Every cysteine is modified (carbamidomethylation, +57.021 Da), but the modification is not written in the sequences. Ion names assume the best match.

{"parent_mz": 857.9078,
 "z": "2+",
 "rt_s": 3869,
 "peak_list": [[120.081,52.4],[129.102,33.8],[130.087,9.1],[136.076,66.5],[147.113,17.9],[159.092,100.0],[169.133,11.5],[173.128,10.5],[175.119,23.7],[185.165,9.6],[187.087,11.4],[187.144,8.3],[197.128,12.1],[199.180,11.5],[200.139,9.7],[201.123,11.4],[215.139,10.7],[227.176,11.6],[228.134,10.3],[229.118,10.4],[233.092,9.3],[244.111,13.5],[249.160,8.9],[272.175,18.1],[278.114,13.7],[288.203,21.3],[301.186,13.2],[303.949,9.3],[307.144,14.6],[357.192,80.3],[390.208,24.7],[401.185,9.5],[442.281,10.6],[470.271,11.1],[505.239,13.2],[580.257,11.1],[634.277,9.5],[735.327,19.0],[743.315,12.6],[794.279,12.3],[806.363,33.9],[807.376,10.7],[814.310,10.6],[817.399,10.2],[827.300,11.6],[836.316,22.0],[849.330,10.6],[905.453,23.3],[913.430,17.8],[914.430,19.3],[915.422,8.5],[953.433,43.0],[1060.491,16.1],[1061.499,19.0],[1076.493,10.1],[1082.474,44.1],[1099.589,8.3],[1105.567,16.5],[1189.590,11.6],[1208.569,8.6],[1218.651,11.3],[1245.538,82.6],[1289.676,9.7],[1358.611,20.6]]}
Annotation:
175.119 y1
390.208 y3
505.239 y4
634.277 y5
735.327 y6
806.363 y7
953.433 y8
1082.474 y9
1245.538 y10
1358.611 y11
357.192 b3
470.271 b4
442.281 a4
120.081 immonium F
136.076 immonium Y
159.092 immonium W
Candidate peptides: {"LGWIYEFATEDSQR": "99%"}
Chemical formula: C78H111N19O25
Calculated mass: 1713.7999 Da
Explained intensity: 50%
Bond coverage: 10 of 13
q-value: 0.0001
Protein match: Protein yippee-like 5 (YPEL5, P62699)
Position in protein: 80-93

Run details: The sample originates from Homo sapiens. For digestion, trypsin was used. Setup: Q Exactive HF, HCD.